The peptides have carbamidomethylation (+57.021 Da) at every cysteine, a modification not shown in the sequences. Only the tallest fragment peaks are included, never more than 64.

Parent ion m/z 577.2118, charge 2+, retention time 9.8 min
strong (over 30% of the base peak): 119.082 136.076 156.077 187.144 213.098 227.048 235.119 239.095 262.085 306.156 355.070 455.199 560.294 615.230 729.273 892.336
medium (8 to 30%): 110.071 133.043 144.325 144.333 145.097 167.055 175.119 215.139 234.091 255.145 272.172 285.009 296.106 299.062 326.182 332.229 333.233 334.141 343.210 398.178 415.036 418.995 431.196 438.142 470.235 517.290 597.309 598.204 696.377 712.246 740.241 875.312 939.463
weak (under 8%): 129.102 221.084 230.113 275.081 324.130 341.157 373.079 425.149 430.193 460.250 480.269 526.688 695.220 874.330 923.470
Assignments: 156.077 (y(1) +H) | 213.098 (y(2) +G) | 341.157 (y(3) +Q) | 398.178 (y(4) +G) | 455.199 (y(5) +G) | 615.230 (y(6) +C) | 729.273 (y(7) +N) | 892.336 (y(8) +Y) | 526.688 (y(9)²⁺ +C) | 262.085 (b(2) +TC) | 425.149 (b(3) +Y) | 324.130 (y(3)-NH3) | 598.204 (y(6)-NH3) | 712.246 (y(7)-NH3) | 875.312 (y(8)-NH3) | 234.091 (a(2)) | 275.081 (int CGG) | 438.142 (int CYN) | 110.071 (imm(H)) | 133.043 (imm(C(cam))) | 136.076 (imm(Y))
Peptide call: TCYNCGGQGH (99%)
Mods: only the fixed ones
Calculated monoisotopic mass: 1152.4077 Da
Mass error: +1.2 ppm
Bonds covered: 9 of 9
Source protein: Zinc knuckle domain protein (A0A0F7SHP6)
Location: 107-116
Taxon: Phaffia rhodozyma
Observed mass: 1152.409 Da

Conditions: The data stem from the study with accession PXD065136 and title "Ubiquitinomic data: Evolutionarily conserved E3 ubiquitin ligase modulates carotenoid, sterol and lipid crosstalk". Sample from Phaffia rhodozyma. Experimental condition: strain: CBS 6938; material: cells; time: 12 h culture; extract: K-ε-GG ubiquitin remnant peptide enrichment. The digesting enzyme was trypsin. The mass spectrometer used was Q Exactive HF-X, with HCD as the fragmentation method.